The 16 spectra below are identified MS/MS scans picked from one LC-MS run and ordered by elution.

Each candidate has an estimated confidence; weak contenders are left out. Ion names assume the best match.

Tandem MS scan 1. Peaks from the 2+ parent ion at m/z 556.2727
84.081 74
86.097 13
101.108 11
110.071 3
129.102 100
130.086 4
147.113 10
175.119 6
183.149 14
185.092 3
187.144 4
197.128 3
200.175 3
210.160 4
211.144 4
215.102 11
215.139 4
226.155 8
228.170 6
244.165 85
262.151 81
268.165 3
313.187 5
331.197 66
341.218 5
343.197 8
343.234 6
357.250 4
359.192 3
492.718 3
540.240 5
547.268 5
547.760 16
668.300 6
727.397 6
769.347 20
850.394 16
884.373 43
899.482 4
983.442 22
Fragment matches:
y1 +R: 175.119
y2 +S: 262.151
y4 +YD: 540.240
y5 +Q: 668.300
y6 +T: 769.347
y7 +D: 884.373
y8 +V: 983.442
b2 +KV: 228.170
b3 +D: 343.197
b7: 850.394
b2-H2O: 210.160
b2-NH3: 211.144
a1: 101.108
a2: 200.175
prec-H2O(2+): 547.268
prec-NH3(2+): 547.760
imm K-NH3: 84.081
Candidate: KVDTQYDSR (high, 99%)
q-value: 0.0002; Protein match: Uncharacterized protein (PLOB_00012785, A0ABN8R2G2); Organism: Porites lobata; Neutral mass: 1110.531 Da

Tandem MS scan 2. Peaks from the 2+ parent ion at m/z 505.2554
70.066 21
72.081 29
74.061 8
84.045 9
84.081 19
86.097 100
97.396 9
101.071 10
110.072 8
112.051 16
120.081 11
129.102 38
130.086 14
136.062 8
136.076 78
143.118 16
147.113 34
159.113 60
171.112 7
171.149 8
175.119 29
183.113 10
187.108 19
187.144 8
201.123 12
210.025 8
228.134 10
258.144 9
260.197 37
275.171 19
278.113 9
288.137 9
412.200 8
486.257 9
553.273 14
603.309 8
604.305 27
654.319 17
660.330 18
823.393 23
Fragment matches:
y1 +R: 175.119
y5: 553.273
y6 +T: 654.319
b2 +IN: 228.134
imm T: 74.061
imm Q-NH3: 84.045
imm L/I: 86.097
imm Q: 101.071
imm Y: 136.076
Candidate: INQTGTYGR (high, 98%)
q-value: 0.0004; Protein match: Transcriptional activator protein Pur-alpha (PLOB_00009117, A0ABN8QPB9); Organism: Porites lobata; Neutral mass: 1008.496 Da

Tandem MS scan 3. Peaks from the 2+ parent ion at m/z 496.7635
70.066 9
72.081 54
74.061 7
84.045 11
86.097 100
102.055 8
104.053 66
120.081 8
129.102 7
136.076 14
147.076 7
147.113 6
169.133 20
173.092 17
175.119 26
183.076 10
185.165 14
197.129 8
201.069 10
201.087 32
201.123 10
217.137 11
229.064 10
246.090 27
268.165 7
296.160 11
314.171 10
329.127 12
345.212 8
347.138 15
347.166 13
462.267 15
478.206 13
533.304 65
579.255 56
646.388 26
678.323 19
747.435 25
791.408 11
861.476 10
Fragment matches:
y1 +R: 175.119
y4 +SSI: 462.267
y5 +A: 533.304
y6 +I: 646.388
y7 +T: 747.435
y8 +N: 861.476
b2 +MN: 246.090
b3 +T: 347.138
b2-NH3: 229.064
b3-H2O: 329.127
int. SI: 201.123
imm T: 74.061
imm L/I: 86.097
imm M: 104.053
Candidate: MNTIASSIR (high, 99%)
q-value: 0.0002; Protein match: Aldehyde dehydrogenase domain-containing protein (PLOB_00021531, A0ABN8NKE3); Organism: Porites lobata; Neutral mass: 991.512 Da

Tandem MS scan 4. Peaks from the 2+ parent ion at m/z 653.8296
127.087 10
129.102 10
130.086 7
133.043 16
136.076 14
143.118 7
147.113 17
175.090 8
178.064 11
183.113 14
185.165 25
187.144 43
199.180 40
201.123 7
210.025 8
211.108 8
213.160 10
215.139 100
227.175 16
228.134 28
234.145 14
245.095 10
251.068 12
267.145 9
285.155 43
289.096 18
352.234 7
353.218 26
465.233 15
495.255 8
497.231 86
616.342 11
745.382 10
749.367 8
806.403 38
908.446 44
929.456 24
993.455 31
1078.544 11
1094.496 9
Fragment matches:
y1 +K: 147.113
y2 +S: 234.145
y7: 749.367
y9 +PM(ox): 993.455
y9(2+): 497.231
b2 +TL: 215.139
y1-H2O: 129.102
y1-NH3: 130.086
y9-CH4SO: 929.456
y9-CH4SO(2+): 465.233
a2: 187.144
Candidate: TLVPM(ox)AVDTESK (fairly high, 90%)
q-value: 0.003; Protein match: 14-3-3 domain-containing protein (PLOB_00047451, A0ABN8PSS7); Organism: Porites lobata; Neutral mass: 1305.645 Da
Probably co-isolated: LNGIYENNLQK (2+, m/z 653.34): b2 228.134, b3 285.155, y5 616.342, y6 745.382, y7 908.446

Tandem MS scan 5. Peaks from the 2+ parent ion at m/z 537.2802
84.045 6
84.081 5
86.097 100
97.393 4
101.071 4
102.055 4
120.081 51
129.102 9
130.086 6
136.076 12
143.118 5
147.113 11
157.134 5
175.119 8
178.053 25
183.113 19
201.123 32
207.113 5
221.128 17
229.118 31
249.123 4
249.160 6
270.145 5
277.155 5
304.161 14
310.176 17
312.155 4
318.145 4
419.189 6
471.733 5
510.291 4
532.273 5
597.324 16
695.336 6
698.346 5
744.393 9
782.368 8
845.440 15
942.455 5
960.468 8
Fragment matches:
y1 +K: 147.113
y2 +Y: 310.176
y4 +TV: 510.291
y5 +S: 597.324
y6 +F: 744.393
y7 +T: 845.440
y8 +D: 960.468
b2 +LD: 229.118
y1-H2O: 129.102
y1-NH3: 130.086
y8-H2O: 942.455
y8-H2O(2+): 471.733
b3-H2O: 312.155
a2: 201.123
int. TF-CO: 221.128
int. TF: 249.123
imm K-NH3: 84.081
imm L/I: 86.097
imm F: 120.081
imm Y: 136.076
Candidate: LDTFSTVYK (high, 99%)
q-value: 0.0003; Protein match: Small ribosomal subunit protein eS7 (PLOB_00017453, A0ABN8RA44); Organism: Porites lobata; Neutral mass: 1072.546 Da

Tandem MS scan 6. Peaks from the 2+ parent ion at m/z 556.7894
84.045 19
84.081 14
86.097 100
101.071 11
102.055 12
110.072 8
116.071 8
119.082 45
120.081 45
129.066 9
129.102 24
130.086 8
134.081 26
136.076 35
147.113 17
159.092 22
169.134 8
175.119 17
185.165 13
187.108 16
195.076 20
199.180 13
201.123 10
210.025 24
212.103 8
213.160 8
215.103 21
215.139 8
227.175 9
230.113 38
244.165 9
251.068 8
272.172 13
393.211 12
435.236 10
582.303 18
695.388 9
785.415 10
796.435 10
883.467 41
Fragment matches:
y1 +R: 175.119
y2 +P: 272.172
y3 +Y: 435.236
y4 +F: 582.303
y5 +L: 695.388
y6 +T: 796.435
y7 +S: 883.467
b2 +TQ: 230.113
b2-H2O: 212.103
int. TL: 215.139
imm Q-NH3: 84.045
imm L/I: 86.097
imm Q: 101.071
imm F: 120.081
imm Y: 136.076
Candidate: TQSTLFYPR (high, 99%)
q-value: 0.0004; Protein match: P/Homo B domain-containing protein (PLOB_00005452, A0ABN8QH98); Organism: Porites lobata; Neutral mass: 1111.564 Da

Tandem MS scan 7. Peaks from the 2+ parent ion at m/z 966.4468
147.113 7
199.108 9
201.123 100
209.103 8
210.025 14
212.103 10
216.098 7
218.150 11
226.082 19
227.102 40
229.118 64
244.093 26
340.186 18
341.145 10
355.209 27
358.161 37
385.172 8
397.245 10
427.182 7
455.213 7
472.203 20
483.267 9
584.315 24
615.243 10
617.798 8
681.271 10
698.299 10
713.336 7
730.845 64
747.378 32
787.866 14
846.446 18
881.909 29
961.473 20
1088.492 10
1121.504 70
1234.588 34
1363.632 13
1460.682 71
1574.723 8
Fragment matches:
y1 +K: 147.113
y2 +A: 218.150
y3 +H: 355.209
y4 +Q: 483.267
y5 +T: 584.315
y6 +Y: 747.378
y7 +V: 846.446
y8 +D: 961.473
y9 +C(cam): 1121.504
y10 +I: 1234.588
y10(2+): 617.798
y11 +E: 1363.632
y12 +P: 1460.682
y12(2+): 730.845
y13 +N: 1574.723
y13(2+): 787.866
b2 +DI: 229.118
b3 +E: 358.161
b4 +N: 472.203
b6 +PE: 698.299
b6-NH3: 681.271
a2: 201.123
int. PE-CO: 199.108
int. HA: 209.103
int. NP: 212.103
int. EN-CO: 216.098
int. EN-H2O: 226.082
int. PE: 227.102
int. EN: 244.093
int. PEI: 340.186
int. ENP: 341.145
int. PEIC(cam)D: 615.243
Candidate: DIENPEIC(cam)DVYTQHAK (high, 99%)
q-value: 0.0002; Protein match: WD repeat-containing protein 1 (PLOB_00015921, A0ABN8MT19); Organism: Porites lobata; Neutral mass: 1930.879 Da

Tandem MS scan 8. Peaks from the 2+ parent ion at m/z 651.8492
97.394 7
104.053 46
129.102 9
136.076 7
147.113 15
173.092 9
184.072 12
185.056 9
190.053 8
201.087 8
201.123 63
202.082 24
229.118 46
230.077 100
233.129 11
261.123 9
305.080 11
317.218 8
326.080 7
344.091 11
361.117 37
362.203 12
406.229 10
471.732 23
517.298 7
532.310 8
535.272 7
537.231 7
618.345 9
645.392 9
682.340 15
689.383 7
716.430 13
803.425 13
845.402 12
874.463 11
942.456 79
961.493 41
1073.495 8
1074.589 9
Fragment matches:
y1 +K: 147.113
y3 +SQ: 362.203
y5 +AV: 532.310
y6 +L: 645.392
y7 +A: 716.430
b2 +EA: 201.087
y1-H2O: 129.102
a2: 173.092
Candidate: EAADSLALAVSQK (fairly high, 90%)
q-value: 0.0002; Protein match: Phosphoacetylglucosamine mutase (PLOB_00018739, A0ABN8NIK5); Organism: Porites lobata; Neutral mass: 1301.684 Da
Probably co-isolated: NDMPYFETSAK (2+, m/z 651.79): b2 230.077, b3 361.117, y4 406.229, y5 535.272, y6 682.340, y7 845.402, y8 942.456, y9 1073.495

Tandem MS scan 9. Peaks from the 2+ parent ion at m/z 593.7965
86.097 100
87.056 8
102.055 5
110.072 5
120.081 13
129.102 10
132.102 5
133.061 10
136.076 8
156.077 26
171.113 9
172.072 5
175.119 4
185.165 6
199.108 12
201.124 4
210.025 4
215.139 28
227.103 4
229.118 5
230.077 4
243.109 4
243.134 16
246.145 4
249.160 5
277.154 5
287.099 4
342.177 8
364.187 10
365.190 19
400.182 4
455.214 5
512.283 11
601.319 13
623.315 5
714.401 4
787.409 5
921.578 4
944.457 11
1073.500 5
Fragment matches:
y5: 601.319
y6 +L: 714.401
y8 +DD: 944.457
y9 +E: 1073.500
b2 +LE: 243.134
y1-H2O: 129.102
a2: 215.139
int. PE-CO: 199.108
int. DL-CO: 201.124
int. PE: 227.103
int. DL: 229.118
int. DLPE: 455.214
imm L/I: 86.097
imm E: 102.055
Candidate: LEDDLPELDK (fairly high, 90%)
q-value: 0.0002; Protein match: NTR domain-containing protein (PLOB_00000669, A0ABN8N6Q1); Organism: Porites lobata; Neutral mass: 1185.578 Da

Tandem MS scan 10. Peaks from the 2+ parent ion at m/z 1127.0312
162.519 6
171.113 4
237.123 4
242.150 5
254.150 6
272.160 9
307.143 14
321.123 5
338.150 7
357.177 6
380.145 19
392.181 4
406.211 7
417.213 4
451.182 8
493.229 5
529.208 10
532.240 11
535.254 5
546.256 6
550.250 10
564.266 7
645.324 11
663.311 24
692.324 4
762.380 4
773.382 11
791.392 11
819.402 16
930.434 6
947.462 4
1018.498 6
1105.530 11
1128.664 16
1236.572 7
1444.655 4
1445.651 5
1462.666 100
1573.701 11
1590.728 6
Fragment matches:
y2 +C(cam)K: 307.143
y3 +V: 406.211
y4 +E: 535.254
y6 +GA: 663.311
y7 +V: 762.380
y8 +G: 819.402
y9 +Q: 947.462
y10 +A: 1018.498
y11 +S: 1105.530
y12 +M: 1236.572
y14 +PE: 1462.666
b2 +VA: 171.113
b3 +T: 272.160
b5 +YD: 550.250
b7 +LQ: 791.392
y9-NH3: 930.434
y14-H2O: 1444.655
y14-NH3: 1445.651
b3-H2O: 254.150
b4-H2O: 417.213
b5-H2O: 532.240
b6-H2O: 645.324
b7-H2O: 773.382
int. LQ: 242.150
int. DLQ: 357.177
int. TYD: 380.145
int. YDL: 392.181
int. ATYD: 451.182
int. TYDL: 493.229
Candidate: VATYDLQPEMSAQGVGAEVC(cam)K (high, 99%)
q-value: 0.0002; Protein match: phosphoglycerate mutase (2,3-diphosphoglycerate-independent) (PLOB_00025406, A0ABN8NUB7); Organism: Porites lobata; Neutral mass: 2252.048 Da

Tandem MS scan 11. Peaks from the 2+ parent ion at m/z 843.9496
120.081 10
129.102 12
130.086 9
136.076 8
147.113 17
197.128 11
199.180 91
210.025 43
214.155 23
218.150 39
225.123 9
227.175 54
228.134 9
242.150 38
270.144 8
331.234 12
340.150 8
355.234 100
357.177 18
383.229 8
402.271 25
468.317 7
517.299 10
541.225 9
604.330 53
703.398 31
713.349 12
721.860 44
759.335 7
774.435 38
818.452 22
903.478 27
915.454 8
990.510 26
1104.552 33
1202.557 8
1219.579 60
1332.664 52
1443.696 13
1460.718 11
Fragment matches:
y1 +K: 147.113
y2 +A: 218.150
y3 +I: 331.234
y4 +A: 402.271
y5 +D: 517.299
y6 +S: 604.330
y7 +V: 703.398
y8 +A: 774.435
y9 +E: 903.478
y10 +S: 990.510
y11 +N: 1104.552
y12 +D: 1219.579
y13 +L: 1332.664
y14 +Q: 1460.718
b2 +LI: 227.175
b3 +Q: 355.234
b4 +L: 468.317
y1-H2O: 129.102
y1-NH3: 130.086
y12-NH3: 1202.557
y14-NH3: 1443.696
y14-H2O(2+): 721.860
a2: 199.180
int. IQ-CO: 214.155
int. IQ: 242.150
int. QLD: 357.177
Candidate: LIQLDNSEAVSDAIAK (high, 99%)
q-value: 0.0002; Protein match: procollagen-proline 4-dioxygenase (PLOB_00001998, A0ABN8Q465); Organism: Porites lobata; Neutral mass: 1685.885 Da

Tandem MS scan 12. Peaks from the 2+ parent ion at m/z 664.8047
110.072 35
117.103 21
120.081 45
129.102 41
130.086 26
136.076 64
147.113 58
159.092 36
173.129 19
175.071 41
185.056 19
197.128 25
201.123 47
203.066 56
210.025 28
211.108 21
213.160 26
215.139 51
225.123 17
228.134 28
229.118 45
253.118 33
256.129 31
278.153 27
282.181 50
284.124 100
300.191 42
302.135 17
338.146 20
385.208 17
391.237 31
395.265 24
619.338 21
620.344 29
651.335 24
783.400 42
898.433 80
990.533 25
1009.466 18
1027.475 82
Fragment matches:
y1 +K: 147.113
y2 +M: 278.153
y3 +L: 391.237
y5 +TQ: 620.344
y6 +Y: 783.400
y7 +D: 898.433
y8 +E: 1027.475
b2 +DS: 203.066
b3 +V: 302.135
y1-H2O: 129.102
y1-NH3: 130.086
y8-H2O: 1009.466
b2-H2O: 185.056
b3-H2O: 284.124
a2: 175.071
int. VE-CO: 201.123
int. VE-H2O: 211.108
int. VE: 229.118
imm Y: 136.076
Candidate: DSVEDYTQLMK (high, 99%)
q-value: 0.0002; Protein match: phosphoglucomutase (alpha-D-glucose-1,6-bisphosphate-dependent) (PLOB_00037735, A0ABN8P624); Organism: Porites lobata; Neutral mass: 1327.595 Da

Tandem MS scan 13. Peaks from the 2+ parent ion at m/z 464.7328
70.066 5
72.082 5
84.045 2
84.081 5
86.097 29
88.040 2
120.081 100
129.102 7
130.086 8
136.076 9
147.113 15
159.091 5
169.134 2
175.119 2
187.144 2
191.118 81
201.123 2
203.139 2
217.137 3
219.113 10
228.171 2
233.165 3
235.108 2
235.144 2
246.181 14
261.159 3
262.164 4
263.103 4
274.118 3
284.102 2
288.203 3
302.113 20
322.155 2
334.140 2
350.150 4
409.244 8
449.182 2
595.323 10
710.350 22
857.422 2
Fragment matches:
y1 +K: 147.113
y2 +V: 246.181
y3 +Y: 409.244
y4 +W: 595.323
y5 +D: 710.350
y6 +F: 857.422
b2 +AF: 219.113
b3 +D: 334.140
y1-H2O: 129.102
y1-NH3: 130.086
y2-H2O: 228.171
a2: 191.118
int. FD-CO: 235.108
int. FD: 263.103
int. DW-CO: 274.118
int. DW: 302.113
int. WY-CO: 322.155
int. WY: 350.150
int. FDW: 449.182
imm V: 72.082
imm K-NH3: 84.081
imm D: 88.040
imm F: 120.081
imm Y: 136.076
imm W: 159.091
Candidate: AFDWYVK (high, 99%)
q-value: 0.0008; Protein match: UspA domain-containing protein (PLOB_00049921, A0ABN8Q342); Organism: Porites lobata; Neutral mass: 927.451 Da

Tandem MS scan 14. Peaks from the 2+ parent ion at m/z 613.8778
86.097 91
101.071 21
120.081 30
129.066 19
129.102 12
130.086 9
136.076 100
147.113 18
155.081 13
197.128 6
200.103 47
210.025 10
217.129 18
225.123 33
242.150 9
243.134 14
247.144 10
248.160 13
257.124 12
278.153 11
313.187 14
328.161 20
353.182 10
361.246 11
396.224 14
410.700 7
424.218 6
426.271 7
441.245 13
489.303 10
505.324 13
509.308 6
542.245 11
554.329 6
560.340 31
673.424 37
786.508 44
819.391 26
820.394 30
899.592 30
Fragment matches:
y1 +K: 147.113
y2 +T: 248.160
y3 +L: 361.246
y4 +Q: 489.303
y5 +A: 560.340
y6 +L: 673.424
y7 +L: 786.508
y8 +L: 899.592
b2 +AG: 129.066
b3 +A: 200.103
b4 +Q: 328.161
b5 +L: 441.245
b6 +L: 554.329
y1-H2O: 129.102
y1-NH3: 130.086
y9-H2O(2+): 505.324
b5-NH3: 424.218
a2: 101.071
int. QL: 242.150
int. GAQ: 257.124
int. AQL: 313.187
int. AQLL: 426.271
imm L/I: 86.097
Candidate: AGAQLLLAQLTK (high, 99%)
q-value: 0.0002; Protein match: Endoglucanase (PLOB_00040227, A0ABN8P9B0); Organism: Porites lobata; Neutral mass: 1225.741 Da

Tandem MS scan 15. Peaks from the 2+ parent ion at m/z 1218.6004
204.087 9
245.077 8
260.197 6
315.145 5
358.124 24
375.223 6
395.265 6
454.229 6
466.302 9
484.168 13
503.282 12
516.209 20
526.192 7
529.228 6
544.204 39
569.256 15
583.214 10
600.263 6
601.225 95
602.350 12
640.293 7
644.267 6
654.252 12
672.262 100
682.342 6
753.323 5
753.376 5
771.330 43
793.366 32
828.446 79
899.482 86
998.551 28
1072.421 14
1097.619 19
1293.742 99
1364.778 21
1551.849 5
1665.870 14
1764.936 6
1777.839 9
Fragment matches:
y2 +IK: 260.197
y3 +D: 375.223
y4 +Q: 503.282
y5 +V: 602.350
y7 +PE: 828.446
y8 +A: 899.482
y9 +V: 998.551
y10 +V: 1097.619
y12 +PV: 1293.742
y13 +A: 1364.778
y16 +DDA: 1665.870
y17 +V: 1764.936
b3 +(ac)-AED: 358.124
b4 +W: 544.204
b5 +G: 601.225
b6 +A: 672.262
b7 +V: 771.330
b10 +DDA: 1072.421
b4-H2O: 526.192
b5-H2O: 583.214
b6-H2O: 654.252
b7-H2O: 753.323
a4: 516.209
a6: 644.267
int. ED: 245.077
int. WGA: 315.145
int. PVVV: 395.265
int. PEVQ: 454.229
int. PVVVA: 466.302
int. PEVQD: 569.256
int. PEVQDI: 682.342
Candidate: (ac)-AEDWGAVDDAAPVVVAPEVQDIK (high, 99%)
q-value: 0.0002; Protein match: Small ribosomal subunit protein uS7 domain-containing protein (PLOB_00020105, A0ABN8RGD2); Organism: Porites lobata; Neutral mass: 2435.186 Da

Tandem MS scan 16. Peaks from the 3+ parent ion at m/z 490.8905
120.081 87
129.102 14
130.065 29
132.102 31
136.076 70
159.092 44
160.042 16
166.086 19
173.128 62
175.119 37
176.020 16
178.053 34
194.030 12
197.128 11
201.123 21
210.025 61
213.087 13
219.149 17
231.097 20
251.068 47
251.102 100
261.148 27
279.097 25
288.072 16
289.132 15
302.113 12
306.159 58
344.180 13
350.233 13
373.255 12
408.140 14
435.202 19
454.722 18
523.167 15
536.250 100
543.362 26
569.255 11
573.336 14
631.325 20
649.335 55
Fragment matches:
y1 +R: 175.119
y2 +M: 306.159
y3 +E: 435.202
y4 +T: 536.250
y5 +L: 649.335
b2 +DY: 279.097
b3 +E: 408.140
b4 +D: 523.167
y2-NH3: 289.132
y5-H2O: 631.325
a2: 251.102
int. TE-H2O: 213.087
int. TE: 231.097
int. DW: 302.113
int. LTE: 344.180
imm Y: 136.076
imm W: 159.092
Candidate: DYEDWLLTEMR (high, 99%)
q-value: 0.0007; Protein match: Alpha-actinin (PLOB_00047588, A0ABN8PTB9); Organism: Porites lobata; Neutral mass: 1469.650 Da

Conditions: Biological source: Porites lobata. Proteolytic enzyme: trypsin. Acquisition details: instrument Q Exactive, fragmentation HCD.